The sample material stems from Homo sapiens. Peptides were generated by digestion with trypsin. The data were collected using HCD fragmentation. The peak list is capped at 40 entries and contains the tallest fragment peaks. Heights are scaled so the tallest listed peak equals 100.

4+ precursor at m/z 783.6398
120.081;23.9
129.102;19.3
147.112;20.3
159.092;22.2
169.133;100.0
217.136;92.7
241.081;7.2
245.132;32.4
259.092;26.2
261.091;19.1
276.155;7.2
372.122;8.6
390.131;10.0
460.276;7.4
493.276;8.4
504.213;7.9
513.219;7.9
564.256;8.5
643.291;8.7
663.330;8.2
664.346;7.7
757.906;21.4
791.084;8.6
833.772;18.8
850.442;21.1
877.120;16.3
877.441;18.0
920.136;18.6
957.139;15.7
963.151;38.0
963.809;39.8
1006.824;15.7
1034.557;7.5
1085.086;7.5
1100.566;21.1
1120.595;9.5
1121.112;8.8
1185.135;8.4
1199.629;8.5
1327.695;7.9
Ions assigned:
147.112 → y1 +K
276.155 → y2 +E
460.276 → y4 +AL
493.276 → y8++
1100.566 → y9 +D
1199.629 → y10 +V
1327.695 → y11 +Q
664.346 → y11++
850.442 → y14++ +WSV
1085.086 → y18++
1120.595 → y19++ +A
1185.135 → y20++ +E
877.120 → y22+++ +ME
920.136 → y23+++ +E
963.151 → y24+++ +E
1006.824 → y25+++ +M
245.132 → b2 +LM
129.102 → y1-H2O
217.136 → a2
241.081 → int(EE-H2O)
259.092 → int(EE)
261.091 → int(ME)
372.122 → int(MEE-H2O)
390.131 → int(MEE)
120.081 → immonium F
159.092 → immonium W
Peptide: LMEEMEEADKLLWSVQVDHQLFALEK 0.99
Modified residues: none
Formula: C140H219N33O44S2
Precursor mass error: -1.7 ppm
Intensity explained: 63%
Backbone bonds with an ion: 15 of 25
Taxon: Homo sapiens
Measured neutral mass: 3130.530 Da